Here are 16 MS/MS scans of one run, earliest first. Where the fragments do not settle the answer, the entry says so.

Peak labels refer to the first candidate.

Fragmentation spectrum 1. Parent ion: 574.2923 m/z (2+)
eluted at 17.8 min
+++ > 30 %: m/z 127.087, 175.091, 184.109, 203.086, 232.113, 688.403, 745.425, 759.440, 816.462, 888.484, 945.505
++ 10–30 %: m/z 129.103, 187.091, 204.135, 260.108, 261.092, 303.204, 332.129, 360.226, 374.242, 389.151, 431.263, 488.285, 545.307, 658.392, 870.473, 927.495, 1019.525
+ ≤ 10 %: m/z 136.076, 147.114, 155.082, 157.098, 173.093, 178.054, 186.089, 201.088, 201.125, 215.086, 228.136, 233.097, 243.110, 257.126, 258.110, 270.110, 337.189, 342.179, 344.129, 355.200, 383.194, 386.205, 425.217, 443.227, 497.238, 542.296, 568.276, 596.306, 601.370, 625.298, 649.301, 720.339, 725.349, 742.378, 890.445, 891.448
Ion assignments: y9 at 888.484, y8 at 759.440, a2 at 232.113, y7 at 688.403, y1-H2O at 129.103, int MEA at 332.129, b2 at 260.108, y10 at 1019.525, y9-H2O at 870.473, y5 at 488.285, y3 at 303.204, b3 at 389.151, y4 at 374.242, y6 at 601.370, int NAGV at 342.179, y1 at 147.114, int NAG at 243.110, int ASLN at 386.205, int AGV at 228.136
Shortlist:
- (cam)-AMEASLNAGVK 0.65
- another sequence or form 0.35

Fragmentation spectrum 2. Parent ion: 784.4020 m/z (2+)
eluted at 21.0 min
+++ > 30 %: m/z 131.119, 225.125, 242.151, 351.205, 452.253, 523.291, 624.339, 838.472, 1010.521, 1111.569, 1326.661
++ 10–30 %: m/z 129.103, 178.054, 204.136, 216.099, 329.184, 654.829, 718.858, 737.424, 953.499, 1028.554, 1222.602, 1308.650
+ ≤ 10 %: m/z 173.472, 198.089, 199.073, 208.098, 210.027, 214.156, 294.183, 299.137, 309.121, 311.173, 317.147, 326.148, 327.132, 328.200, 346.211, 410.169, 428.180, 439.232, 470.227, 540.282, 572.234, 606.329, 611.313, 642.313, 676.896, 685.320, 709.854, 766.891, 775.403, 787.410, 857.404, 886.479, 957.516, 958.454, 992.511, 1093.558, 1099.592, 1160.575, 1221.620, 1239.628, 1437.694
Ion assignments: -
Shortlist: unassigned

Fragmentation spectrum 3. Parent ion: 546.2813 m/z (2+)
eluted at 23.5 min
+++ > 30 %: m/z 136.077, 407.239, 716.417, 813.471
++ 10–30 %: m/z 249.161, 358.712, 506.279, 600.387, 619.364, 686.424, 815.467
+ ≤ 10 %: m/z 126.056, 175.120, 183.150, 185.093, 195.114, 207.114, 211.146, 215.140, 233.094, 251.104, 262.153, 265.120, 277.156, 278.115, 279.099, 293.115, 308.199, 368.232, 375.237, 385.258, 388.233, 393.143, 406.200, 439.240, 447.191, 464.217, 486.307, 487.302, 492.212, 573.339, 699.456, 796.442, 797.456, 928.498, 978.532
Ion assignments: y7^2+ at 407.239, y6 at 716.417, y7 at 813.471, immonium Y at 136.077, y6^2+ at 358.712, y4 at 506.279, y5 at 619.364, b2 at 279.099, a2 at 251.104, int PI-CO at 183.150, y1 at 175.120, int PI at 211.146, y3 at 375.237, y7-NH3 at 796.442, int PPI at 308.199, y8 at 928.498, int PP at 195.114, y2 at 262.153, int PPIM at 439.240
Shortlist:
- YDPPIMLSR 0.99
Calculated monoisotopic mass: 1090.5481 Da | Precursor mass error: -0.1 ppm | Bond coverage: 8 of 8 | From protein: Hypothetical (Diheme) protein (KsCSTR_07890, Q1PZE6)

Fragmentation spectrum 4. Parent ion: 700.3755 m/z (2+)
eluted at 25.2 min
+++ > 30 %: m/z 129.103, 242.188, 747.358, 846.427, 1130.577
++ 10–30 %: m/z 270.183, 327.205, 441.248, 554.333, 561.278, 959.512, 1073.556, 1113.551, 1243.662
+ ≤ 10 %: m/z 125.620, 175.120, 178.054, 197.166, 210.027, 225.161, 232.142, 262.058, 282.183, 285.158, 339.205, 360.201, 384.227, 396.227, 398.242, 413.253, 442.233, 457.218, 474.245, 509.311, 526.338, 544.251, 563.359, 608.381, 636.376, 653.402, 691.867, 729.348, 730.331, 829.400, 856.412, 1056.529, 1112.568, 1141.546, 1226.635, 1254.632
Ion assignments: y10 at 1130.577, a2 at 242.188, y6 at 747.358, a1 at 129.103, y7 at 846.427, b5 at 554.333, y5 at 561.278, b4 at 441.248, y9 at 1073.556, b2 at 270.183, y8 at 959.512, y11 at 1243.662, y10-NH3 at 1113.551, b3 at 327.205, int IGN at 285.158, y4 at 474.245, y6-NH3 at 730.331, y2 at 232.142, a4 at 413.253, b6 at 653.402, a5 at 526.338, y11-NH3 at 1226.635, y1 at 175.120, int GNLV at 384.227, y3 at 360.201, y10-H2O at 1112.568, b6-NH3 at 636.376, y9-NH3 at 1056.529, y5-NH3 at 544.251, y7-NH3 at 829.400, y6-H2O at 729.348, int IGNL at 398.242, precursor-NH3^2+ at 691.867, y4-NH3 at 457.218
Shortlist:
- (cam)-VIGNLVWSNQGR 0.85
- another sequence or form 0.15
Calculated monoisotopic mass: 1398.7368 Da | Precursor mass error: -0.2 ppm | Bond coverage: 11 of 11

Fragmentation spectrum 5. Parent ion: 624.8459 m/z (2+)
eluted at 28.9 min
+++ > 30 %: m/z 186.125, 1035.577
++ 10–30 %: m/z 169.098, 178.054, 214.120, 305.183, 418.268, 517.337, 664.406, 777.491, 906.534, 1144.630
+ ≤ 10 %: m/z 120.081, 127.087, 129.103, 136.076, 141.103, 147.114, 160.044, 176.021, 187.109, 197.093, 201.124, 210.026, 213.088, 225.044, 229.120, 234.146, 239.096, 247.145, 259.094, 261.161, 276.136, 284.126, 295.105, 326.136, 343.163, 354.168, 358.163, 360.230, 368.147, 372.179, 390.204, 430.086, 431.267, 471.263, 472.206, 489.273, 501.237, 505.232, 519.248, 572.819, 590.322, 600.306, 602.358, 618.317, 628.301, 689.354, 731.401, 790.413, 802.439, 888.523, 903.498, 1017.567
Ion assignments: a2 at 186.125, y9 at 1035.577, b2 at 214.120, y6 at 664.406, y8 at 906.534, y4 at 418.268, y7 at 777.491, y3 at 305.183, y5 at 517.337, y9-H2O at 1017.567, b3 at 343.163, y2 at 234.146, immonium F at 120.081, b4 at 472.206, int EE at 259.094, int EEIF at 519.248, int IFV at 360.230, int EEI at 372.179, int EIFV at 489.273, int EIF at 390.204, int EEI-H2O at 354.168, int VE-CO at 201.124, y1-H2O at 129.103, y8-H2O at 888.523, int VE at 229.120, int FV at 247.145, int IF at 261.161, b3-NH3 at 326.136, y1 at 147.114, b2-NH3 at 197.093, int VEE at 358.163, int FVLA at 431.267
Shortlist:
- NVEEIFVLASK 0.99
Calculated monoisotopic mass: 1247.6762 Da | Precursor mass error: +0.9 ppm | Bond coverage: 9 of 10 | From protein: Glutamate synthase (NADPH) large chain (KsCSTR_24380, Q1Q3W5)

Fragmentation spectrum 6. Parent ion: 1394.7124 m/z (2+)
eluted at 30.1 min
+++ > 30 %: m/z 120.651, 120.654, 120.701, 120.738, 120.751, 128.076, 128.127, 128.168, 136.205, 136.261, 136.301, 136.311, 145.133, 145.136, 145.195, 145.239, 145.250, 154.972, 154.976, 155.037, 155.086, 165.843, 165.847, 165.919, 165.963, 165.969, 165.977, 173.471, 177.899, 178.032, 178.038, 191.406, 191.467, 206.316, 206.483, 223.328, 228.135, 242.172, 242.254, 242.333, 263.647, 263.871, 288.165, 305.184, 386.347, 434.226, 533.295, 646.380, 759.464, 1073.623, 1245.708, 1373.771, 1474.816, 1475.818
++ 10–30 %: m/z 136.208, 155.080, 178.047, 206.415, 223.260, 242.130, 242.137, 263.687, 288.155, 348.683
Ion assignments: y6 at 646.380, y4 at 434.226, y7 at 759.464, y5 at 533.295, y14 at 1373.771, y3 at 305.184, y15 iso1 at 1475.818, b2 at 228.135, y15 at 1474.816, y10 at 1073.623, y12 at 1245.708, y3-NH3 at 288.155
Shortlist:
- QVIDQDSATGDALTGATASNIILVETGK 0.90
Calculated monoisotopic mass: 2787.4138 Da | Precursor mass error: -1.3 ppm | Bond coverage: 10 of 27 | From protein: S-layer protein (KsCSTR_09970, A0A6G7GLF5)

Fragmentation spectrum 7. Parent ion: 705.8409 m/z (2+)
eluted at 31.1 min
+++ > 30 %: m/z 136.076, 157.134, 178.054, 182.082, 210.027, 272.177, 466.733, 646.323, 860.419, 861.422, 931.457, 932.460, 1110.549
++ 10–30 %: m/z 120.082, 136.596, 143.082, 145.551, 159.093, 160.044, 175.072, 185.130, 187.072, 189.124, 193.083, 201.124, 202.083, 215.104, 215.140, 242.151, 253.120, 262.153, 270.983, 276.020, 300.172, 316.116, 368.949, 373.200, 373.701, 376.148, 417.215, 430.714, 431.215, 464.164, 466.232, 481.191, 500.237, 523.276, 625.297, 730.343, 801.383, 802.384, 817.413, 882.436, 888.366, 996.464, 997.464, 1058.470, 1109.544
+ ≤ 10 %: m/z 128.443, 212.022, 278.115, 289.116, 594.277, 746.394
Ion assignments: a2 at 157.134, b2 at 185.130, b8 at 817.413, y4-H2O at 376.148, y2 at 193.083, immonium F at 120.082, b3 at 242.151, y2-H2O at 175.072, y5-NH3 at 464.164, b5 at 500.237, y5 at 481.191, y3-H2O at 289.116, y6 at 594.277
Shortlist:
- AIGEELGFLSSNSS 0.90
Calculated monoisotopic mass: 1409.6674 Da | Precursor mass error: -0.1 ppm | Bond coverage: 6 of 13

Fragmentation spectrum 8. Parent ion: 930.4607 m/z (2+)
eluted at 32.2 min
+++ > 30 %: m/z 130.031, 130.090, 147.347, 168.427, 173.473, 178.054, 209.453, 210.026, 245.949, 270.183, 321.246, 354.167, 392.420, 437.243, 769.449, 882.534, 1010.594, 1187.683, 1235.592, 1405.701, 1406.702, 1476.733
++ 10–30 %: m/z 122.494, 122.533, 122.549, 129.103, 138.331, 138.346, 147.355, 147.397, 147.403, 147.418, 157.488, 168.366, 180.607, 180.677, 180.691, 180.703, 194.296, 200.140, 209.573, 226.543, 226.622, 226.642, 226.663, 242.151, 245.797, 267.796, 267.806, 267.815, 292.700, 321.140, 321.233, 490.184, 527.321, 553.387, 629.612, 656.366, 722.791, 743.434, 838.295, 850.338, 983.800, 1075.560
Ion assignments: b8 at 882.534, b7 at 769.449, b9 at 1010.594, y8 at 850.338, b5 at 527.321, b6 at 656.366, b2 at 200.140
Shortlist:
- AKDVLELLQWNEGNSSG 0.90
Calculated monoisotopic mass: 1858.9061 Da | Precursor mass error: +0.4 ppm | Bond coverage: 6 of 16 | From protein: Pre-heme d1 synthase (moaA, Q1Q045)

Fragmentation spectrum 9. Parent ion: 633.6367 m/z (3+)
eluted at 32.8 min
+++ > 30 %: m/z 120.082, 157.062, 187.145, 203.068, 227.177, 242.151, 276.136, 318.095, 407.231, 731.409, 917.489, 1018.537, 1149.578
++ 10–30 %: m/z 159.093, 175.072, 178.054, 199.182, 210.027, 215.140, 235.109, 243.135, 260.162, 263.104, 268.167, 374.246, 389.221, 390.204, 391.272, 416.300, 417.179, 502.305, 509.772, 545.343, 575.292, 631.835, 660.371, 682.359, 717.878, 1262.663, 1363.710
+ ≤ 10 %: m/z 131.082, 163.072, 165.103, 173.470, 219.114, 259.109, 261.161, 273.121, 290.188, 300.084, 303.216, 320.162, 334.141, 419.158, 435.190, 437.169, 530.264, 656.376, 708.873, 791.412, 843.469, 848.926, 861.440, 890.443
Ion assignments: y8 at 1018.537, b3 at 318.095, y9 at 1149.578, y7 at 917.489, y6 at 731.409, b2 at 203.068, immonium F at 120.082, int TL-CO at 187.145, a2 at 175.072, y12^2+ at 717.878, int DF-CO at 235.109, int TL at 215.140, y5 at 660.371, y11^2+ at 682.359, int EI at 243.135, y9^2+ at 575.292, y4 at 545.343, int DF at 263.104, y10 at 1262.663, y8^2+ at 509.772, y10^2+ at 631.835, y3 at 416.300, y11 at 1363.710, immonium W at 159.093, y13^2+ at 791.412, int DFA at 334.141, y12-H2O^2+ at 708.873, y14^2+ at 848.926, y2 at 303.216, b3-H2O at 300.084, int FAT at 320.162, int DFAT at 435.190, int FA at 219.114
Shortlist:
- SDDFATLMTWADEIRK 0.99
Calculated monoisotopic mass: 1897.8880 Da | Precursor mass error: +0.1 ppm | Bond coverage: 13 of 15 | From protein: Pyruvate, phosphate dikinase (ppsA, Q1Q177)

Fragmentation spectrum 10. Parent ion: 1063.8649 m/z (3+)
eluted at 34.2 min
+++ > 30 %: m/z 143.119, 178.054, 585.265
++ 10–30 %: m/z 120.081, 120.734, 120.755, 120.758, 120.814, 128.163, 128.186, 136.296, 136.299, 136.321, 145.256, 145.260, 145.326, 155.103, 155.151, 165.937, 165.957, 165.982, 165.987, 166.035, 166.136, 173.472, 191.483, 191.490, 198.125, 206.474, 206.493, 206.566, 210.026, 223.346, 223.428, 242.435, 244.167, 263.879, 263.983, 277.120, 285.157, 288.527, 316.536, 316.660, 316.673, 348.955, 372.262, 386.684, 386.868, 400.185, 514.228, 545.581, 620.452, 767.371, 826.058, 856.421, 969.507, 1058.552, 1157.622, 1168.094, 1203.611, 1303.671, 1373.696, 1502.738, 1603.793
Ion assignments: a1 at 143.119, b5 at 585.265, y2 at 244.167, b2 at 285.157, y3 at 372.262, b8 at 856.421, y9 at 1058.552, b9 at 969.507, y12 at 1373.696, b3 at 400.185, b4 at 514.228, y14 at 1603.793, b7-H2O at 767.371, y10 at 1157.622, immonium F at 120.081, y13 at 1502.738
Shortlist:
- (cam)-LNDNASLAIFELVETETDVNNSEEIKPK 0.40
- another sequence or form 0.60

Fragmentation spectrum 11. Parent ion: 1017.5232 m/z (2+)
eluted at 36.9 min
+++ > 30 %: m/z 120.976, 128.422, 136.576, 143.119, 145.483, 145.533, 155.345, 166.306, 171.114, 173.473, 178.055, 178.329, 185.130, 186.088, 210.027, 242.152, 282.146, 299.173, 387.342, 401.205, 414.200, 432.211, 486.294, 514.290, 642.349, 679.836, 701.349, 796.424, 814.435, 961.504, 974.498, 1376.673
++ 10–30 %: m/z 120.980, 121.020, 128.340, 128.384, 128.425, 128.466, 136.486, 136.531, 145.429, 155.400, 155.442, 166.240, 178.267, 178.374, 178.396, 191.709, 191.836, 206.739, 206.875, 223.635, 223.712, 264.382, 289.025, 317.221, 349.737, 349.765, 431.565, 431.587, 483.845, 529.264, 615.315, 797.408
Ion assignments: b8 at 814.435, int LQG at 299.173, y4 at 432.211, b4 at 401.205, y4-H2O at 414.200, b5 at 514.290, b9 at 961.504, b13 at 1376.673, a5 at 486.294, b8-H2O at 796.424, b2 at 185.130, b8-NH3 at 797.408
Shortlist:
- IATDISNVFGQTELLQGID 0.90
Calculated monoisotopic mass: 2033.0317 Da | Precursor mass error: +0.1 ppm | Bond coverage: 7 of 18

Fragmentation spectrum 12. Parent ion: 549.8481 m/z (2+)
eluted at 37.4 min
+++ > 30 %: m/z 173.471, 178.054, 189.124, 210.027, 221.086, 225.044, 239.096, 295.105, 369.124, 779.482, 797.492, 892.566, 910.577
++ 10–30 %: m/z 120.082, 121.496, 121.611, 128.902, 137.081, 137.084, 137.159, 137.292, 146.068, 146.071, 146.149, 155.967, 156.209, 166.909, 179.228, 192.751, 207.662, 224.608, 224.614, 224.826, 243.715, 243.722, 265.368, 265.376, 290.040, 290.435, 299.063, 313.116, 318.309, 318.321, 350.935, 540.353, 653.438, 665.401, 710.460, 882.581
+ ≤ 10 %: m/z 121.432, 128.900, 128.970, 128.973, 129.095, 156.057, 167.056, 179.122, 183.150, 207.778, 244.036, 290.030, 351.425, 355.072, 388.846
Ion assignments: b10 at 910.577, b9 at 797.492, b10-H2O at 892.566, b9-H2O at 779.482, y2 at 189.124, b6 at 540.353, a10 at 882.581, b7 at 653.438, b8 at 710.460
Shortlist:
- KGLAGILGSIIG 0.85
- another sequence or form 0.15
Calculated monoisotopic mass: 1097.6808 Da | Precursor mass error: +0.7 ppm | Bond coverage: 5 of 11 | From protein: Putative hydroxylamine oxidoreductase hao (hao, Q1Q5N7)

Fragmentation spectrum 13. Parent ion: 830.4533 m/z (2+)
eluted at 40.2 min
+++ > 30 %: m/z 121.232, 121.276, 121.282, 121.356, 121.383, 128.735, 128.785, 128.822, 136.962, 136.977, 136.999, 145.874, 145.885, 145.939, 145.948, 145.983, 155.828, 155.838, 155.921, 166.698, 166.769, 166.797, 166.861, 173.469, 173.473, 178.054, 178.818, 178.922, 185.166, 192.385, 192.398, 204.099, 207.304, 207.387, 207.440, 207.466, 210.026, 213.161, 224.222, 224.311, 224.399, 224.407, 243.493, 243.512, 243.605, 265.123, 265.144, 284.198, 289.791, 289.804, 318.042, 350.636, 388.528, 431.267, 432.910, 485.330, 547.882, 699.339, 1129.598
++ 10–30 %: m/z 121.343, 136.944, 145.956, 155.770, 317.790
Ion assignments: b3 at 284.198, b2 at 213.161, b10 at 1129.598, y2 at 204.099, a2 at 185.166
Shortlist:
- LVAIFPEDPFILTNA 0.25
- another sequence or form 0.75

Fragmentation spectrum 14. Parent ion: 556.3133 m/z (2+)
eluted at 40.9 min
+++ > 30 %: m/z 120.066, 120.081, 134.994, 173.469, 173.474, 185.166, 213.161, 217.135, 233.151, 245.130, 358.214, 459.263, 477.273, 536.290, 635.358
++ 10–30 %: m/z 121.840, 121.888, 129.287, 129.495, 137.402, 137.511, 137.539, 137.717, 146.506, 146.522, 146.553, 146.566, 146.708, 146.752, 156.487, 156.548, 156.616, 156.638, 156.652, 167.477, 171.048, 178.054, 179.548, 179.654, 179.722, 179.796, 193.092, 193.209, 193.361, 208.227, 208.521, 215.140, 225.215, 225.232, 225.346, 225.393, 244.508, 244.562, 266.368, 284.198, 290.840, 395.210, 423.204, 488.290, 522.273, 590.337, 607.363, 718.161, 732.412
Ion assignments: a2 at 185.166, b6 at 635.358, int PFL at 358.214, y1 at 120.066, b2 at 213.161, immonium F at 120.081, y2 at 233.151, y4 at 477.273, y4-H2O at 459.263, b3 at 284.198, b7 at 732.412, b5 at 488.290, a6 at 607.363, int AFGF at 423.204, y2-H2O at 215.140
Shortlist:
- IVAFGFPFLT 0.99
Calculated monoisotopic mass: 1110.6114 Da | Precursor mass error: +0.6 ppm | Bond coverage: 7 of 9 | From protein: Cytochrome c-type biogenesis protein CcsA/ResC (ccsA, Q1PZJ3)

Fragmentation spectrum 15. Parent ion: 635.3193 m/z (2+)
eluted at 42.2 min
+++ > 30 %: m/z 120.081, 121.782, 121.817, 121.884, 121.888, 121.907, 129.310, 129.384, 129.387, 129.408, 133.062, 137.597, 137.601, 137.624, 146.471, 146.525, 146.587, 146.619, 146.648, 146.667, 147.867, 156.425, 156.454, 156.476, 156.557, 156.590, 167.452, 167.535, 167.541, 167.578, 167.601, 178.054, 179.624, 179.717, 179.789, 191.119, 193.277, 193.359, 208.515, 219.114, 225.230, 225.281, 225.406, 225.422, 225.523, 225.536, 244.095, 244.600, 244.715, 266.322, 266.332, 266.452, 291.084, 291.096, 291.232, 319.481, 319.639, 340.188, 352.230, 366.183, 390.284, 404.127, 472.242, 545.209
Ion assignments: y4 at 472.242, b3 at 366.183, immonium F at 120.081, y2-H2O at 244.095, y1 at 133.062, b2 at 219.114, a2 at 191.119
Shortlist:
- AFFVFWPLEN 0.30
- another sequence or form 0.70

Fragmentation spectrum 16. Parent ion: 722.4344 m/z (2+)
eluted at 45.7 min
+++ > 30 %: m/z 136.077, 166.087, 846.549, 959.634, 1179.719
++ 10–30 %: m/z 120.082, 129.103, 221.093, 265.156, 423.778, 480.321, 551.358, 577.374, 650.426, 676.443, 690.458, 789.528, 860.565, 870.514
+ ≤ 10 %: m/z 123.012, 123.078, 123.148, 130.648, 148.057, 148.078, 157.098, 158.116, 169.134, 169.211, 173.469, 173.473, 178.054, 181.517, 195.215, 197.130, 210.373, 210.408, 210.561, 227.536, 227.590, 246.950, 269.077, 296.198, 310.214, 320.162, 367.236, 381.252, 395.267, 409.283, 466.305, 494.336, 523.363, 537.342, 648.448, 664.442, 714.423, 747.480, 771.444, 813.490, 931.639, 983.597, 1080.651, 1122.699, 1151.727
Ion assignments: b10 at 959.634, b9 at 846.549, immonium Y at 136.077, b12 at 1179.719, y1 at 166.087, immonium F at 120.082, b7 at 676.443, int GV-CO at 129.103, b8 at 789.528, int YG at 221.093, y2 at 265.156, int PVIGPI at 577.374, int GV at 157.098, int IGPI at 381.252, a10 at 931.639, int YGV at 320.162, b2 at 197.130, b5 at 466.305, a2 at 169.134, b3 at 296.198, int PVI at 310.214, int PILGL at 494.336, a7 at 648.448, b11 at 1122.699, a12 at 1151.727, b4 at 409.283, y1-H2O at 148.078, int PVIG at 367.236
Shortlist:
- VPVIGPILGLYGVF 0.98
Calculated monoisotopic mass: 1442.8537 Da | Precursor mass error: +0.4 ppm | Bond coverage: 11 of 13 | From protein: Putative hydroxylamine oxidoreductase hao (hao, Q1Q5N7)

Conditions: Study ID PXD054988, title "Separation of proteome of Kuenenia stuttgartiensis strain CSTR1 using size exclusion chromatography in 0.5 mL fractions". The sample was prepared from Candidatus Kuenenia stuttgartensis. Cell extract of the anammox bacterium Kuenenia stuttgartiensis strain CSTR1 was separated by size exclusion chromatography into 0.5 mL fractions. Each fraction and the crude extract were analysed by shotgun proteomics to map protein elution profiles. Conditions of this sample: run type: fraction series; strain: CSTR1; material: cell extract; extract: size exclusion fraction F3 (0.5 mL); fraction: F3. The digestion used trypsin. Instrument used: Orbitrap Fusion. Fragmentation used: HCD.